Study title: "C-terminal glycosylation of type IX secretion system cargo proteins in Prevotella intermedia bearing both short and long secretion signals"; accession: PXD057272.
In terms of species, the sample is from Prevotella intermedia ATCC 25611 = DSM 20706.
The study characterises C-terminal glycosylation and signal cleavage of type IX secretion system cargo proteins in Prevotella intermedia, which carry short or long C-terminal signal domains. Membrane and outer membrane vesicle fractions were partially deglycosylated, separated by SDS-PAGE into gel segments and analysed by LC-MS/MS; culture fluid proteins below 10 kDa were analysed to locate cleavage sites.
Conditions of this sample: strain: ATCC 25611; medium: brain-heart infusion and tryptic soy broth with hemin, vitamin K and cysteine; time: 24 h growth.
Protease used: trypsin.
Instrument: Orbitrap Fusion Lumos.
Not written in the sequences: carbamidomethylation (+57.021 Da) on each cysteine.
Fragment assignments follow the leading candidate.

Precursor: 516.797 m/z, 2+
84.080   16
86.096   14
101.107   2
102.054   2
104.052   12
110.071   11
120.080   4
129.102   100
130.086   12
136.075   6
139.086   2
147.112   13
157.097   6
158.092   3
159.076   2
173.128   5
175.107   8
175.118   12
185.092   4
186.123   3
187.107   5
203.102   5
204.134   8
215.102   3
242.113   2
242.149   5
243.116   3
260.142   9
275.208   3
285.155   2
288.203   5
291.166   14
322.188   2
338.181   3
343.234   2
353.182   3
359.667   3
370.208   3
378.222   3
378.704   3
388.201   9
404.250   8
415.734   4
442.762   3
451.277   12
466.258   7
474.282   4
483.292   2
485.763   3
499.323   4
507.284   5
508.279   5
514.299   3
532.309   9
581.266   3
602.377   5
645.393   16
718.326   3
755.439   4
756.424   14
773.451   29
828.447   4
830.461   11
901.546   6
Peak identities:
immonium K-NH3: 84.080
immonium L/I: 86.096
immonium K: 101.107
immonium M: 104.052
y1-H2O: 129.102
y1-NH3: 130.086
y1: 147.112
y2-H2O: 186.123
y2-NH3: 187.107
y2: 204.134
internal QI: 242.149
b2-NH3: 243.116
b2: 260.142
y3: 291.166
internal QIQ: 370.208
y7-H2O^2+: 378.222
b3: 388.201
y4: 404.250
y8-NH3^2+: 442.762
y8^2+: 451.277
internal QIQI: 483.292
p-NH3^2+: 508.279
y5-H2O: 514.299
y5: 532.309
y6: 645.393
y7-H2O: 755.439
y7-NH3: 756.424
y7: 773.451
y8: 901.546
Best hit: MKQIQISGK [almost certain]
Modified residues: none; Matched intensity: 69%; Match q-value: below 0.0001; Protein match: Large ribosomal subunit protein bL25 (rplY, A0A2M8TU77); Protein positions: 1-9; Organism: Prevotella intermedia; Neutral mass: 1031.579 Da